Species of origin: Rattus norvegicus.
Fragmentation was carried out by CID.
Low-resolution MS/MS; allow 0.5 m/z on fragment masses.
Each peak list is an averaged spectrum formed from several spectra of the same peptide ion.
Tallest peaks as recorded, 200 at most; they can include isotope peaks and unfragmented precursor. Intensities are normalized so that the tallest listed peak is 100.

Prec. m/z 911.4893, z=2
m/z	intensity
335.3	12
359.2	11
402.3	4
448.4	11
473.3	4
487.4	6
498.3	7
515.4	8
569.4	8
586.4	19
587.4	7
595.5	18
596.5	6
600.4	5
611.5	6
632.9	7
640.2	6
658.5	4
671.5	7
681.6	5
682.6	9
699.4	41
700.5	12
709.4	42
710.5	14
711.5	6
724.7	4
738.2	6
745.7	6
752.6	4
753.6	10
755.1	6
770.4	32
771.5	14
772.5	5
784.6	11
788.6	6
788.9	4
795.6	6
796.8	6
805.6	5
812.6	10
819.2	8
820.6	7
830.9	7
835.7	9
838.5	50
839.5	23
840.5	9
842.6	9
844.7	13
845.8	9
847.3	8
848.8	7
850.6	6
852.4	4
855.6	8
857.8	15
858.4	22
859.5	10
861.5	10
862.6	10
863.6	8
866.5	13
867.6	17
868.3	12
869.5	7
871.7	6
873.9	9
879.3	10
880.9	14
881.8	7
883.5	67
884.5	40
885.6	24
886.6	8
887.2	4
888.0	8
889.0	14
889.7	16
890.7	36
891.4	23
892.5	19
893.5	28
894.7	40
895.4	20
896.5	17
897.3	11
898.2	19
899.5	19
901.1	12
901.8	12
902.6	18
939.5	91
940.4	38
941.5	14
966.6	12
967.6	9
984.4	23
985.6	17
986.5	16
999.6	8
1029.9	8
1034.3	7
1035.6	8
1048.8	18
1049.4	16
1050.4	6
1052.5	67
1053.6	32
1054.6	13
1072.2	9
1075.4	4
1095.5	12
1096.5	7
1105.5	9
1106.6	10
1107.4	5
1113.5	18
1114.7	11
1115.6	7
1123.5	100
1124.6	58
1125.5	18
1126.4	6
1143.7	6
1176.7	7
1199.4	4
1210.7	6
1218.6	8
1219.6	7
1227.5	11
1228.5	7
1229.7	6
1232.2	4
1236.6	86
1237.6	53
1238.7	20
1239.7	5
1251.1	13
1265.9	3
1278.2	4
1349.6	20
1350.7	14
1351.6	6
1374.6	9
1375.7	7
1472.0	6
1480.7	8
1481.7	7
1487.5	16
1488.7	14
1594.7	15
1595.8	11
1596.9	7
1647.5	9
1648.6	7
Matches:
* VKNMIIALTENFLC[Carbamidomethyl]R | firm, 99%
Molecular formula: C80H136N22O22S2
Bonds covered: 11 of 14
Organism: Rattus norvegicus
Fragment ions: 473.3 b4, 569.4 b5-NH3, 586.4 b5, 587.4 b5 M+1, 699.4 b6, 700.5 b6 M+1, 709.4 y5, 710.5 y5 M+1, 770.4 b7, 771.5 b7 M+1, 838.5 y6, 839.5 y6 M+1, 866.5 b8-NH3, 883.5 b8, 884.5 b8 M+1, 902.6 prec-H2O++, 939.5 y7, 940.4 y7 M+1, 966.6 b9-H2O, 967.6 b9-H2O M+1, 1052.5 y8, 1053.6 y8 M+1, 1095.5 b10-H2O, 1105.5 y9-H2O, 1113.5 b10, 1114.7 b10 M+1, 1123.5 y9, 1124.6 y9 M+1, 1210.7 b11-NH3, 1218.6 y10-H2O, 1227.5 b11, 1228.5 b11 M+1, 1236.6 y10, 1237.6 y10 M+1, 1349.6 y11, 1350.7 y11 M+1, 1374.6 b12, 1375.7 b12 M+1, 1480.7 y12, 1481.7 y12 M+1, 1594.7 y13, 1595.8 y13 M+1